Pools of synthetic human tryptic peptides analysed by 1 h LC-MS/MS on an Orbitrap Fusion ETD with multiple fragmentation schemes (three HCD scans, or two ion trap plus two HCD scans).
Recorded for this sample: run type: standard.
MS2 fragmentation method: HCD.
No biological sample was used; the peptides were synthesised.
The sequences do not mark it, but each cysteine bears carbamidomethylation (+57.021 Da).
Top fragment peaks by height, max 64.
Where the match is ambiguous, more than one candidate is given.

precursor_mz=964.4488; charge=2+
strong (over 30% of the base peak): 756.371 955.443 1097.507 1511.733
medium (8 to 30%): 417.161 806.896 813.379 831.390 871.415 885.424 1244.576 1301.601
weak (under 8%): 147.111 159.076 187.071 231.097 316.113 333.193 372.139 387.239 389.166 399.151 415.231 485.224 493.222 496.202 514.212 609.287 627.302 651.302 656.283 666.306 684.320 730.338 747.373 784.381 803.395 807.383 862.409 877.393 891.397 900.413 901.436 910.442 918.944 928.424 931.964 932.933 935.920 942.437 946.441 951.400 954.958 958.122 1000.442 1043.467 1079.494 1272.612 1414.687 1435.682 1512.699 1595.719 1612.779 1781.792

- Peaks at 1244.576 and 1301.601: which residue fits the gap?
  With a residue mass of 57.021, glycine (G) matches the gap of 57.025.

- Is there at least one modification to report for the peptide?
  Negative.

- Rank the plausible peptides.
  - GEETPLGFPDTKYCWK [99%]

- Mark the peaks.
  {"147.111": "y1", "159.076": "a2", "187.071": "b2", "231.097": "int ET", "316.113": "b3", "333.193": "y2", "389.166": "a4", "399.151": "b4-H2O", "415.231": "int PLGF", "417.161": "b4", "493.222": "y3", "496.202": "b5-H2O", "514.212": "b5", "609.287": "b6-H2O", "627.302": "b6", "651.302": "y10++", "656.283": "y4", "666.306": "b7-H2O", "684.320": "b7", "747.373": "y12-H2O++", "756.371": "y12++", "784.381": "y5", "803.395": "a8", "806.896": "y13++", "813.379": "b8-H2O", "831.390": "b8", "862.409": "y14-H2O++", "871.415": "y14++", "885.424": "y6", "891.397": "b15++", "955.443": "parent-H2O++", "1000.442": "y7", "1043.467": "b10", "1079.494": "y8-H2O", "1097.507": "y8", "1244.576": "y9", "1272.612": "b12", "1301.601": "y10", "1414.687": "y11", "1435.682": "b13", "1511.733": "y12", "1595.719": "b14", "1612.779": "y13", "1781.792": "b15"}

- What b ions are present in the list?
  b2, b3, b4, b5, b6, b7, b8, b10, b12, b13, b14 and b15.

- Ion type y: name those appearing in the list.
  y1, y2, y3, y4, y5, y6, y7, y8, y9, y10, y11, y12, y13 and y14.

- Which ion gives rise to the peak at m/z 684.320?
  The peak at m/z 684.320 comes from b7, that is, the first 7 residues (GEETPLG), charge 1+.

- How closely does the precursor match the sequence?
  From the calculated m/z, 964.4484, an error of +0.4 ppm follows.